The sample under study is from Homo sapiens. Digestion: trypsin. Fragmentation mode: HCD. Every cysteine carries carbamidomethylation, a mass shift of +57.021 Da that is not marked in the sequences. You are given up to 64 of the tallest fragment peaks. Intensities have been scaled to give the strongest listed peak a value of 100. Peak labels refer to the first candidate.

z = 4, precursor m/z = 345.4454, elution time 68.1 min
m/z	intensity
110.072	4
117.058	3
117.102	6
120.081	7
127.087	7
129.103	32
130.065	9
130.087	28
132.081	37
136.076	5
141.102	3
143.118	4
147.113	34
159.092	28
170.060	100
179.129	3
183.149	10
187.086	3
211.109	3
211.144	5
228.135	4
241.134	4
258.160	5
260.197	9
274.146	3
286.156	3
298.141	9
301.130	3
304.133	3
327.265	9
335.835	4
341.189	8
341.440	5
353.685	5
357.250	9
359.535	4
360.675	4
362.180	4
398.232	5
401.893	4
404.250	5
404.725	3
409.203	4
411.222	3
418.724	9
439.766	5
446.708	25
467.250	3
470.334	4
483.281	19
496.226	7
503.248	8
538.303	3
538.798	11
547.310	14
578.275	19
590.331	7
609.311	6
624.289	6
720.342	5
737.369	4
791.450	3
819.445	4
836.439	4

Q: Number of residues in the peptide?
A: Length: 11 residues.

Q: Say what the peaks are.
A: y1 147.113; y1-H2O 129.103; y1-NH3 130.087; imm W 159.092; b7-NH3++ 446.708; y8++ 483.281; y9++ 547.310; y9-NH3++ 538.798; y2 260.197; y3 357.250; prec-NH3++++ 341.189; b8-NH3++ 503.248; int SHRD 496.226; y10+++ 398.232; y7++ 439.766; a2 258.160; prec-NH3++++ iso1 341.440; imm H 110.072; y4 470.334; y9-H2O++ 538.303; b2 286.156; y3++ 179.129

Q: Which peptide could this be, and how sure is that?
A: WVQSHRDLPIK, probability 99%

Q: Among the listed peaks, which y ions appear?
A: y1, y2, y3, y4, y7, y8, y9 and y10.

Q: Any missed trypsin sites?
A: 1 found, after R6.

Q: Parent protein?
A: Bifunctional glutamate/proline--tRNA ligase (EPRS1, P07814), residues 1133 to 1143.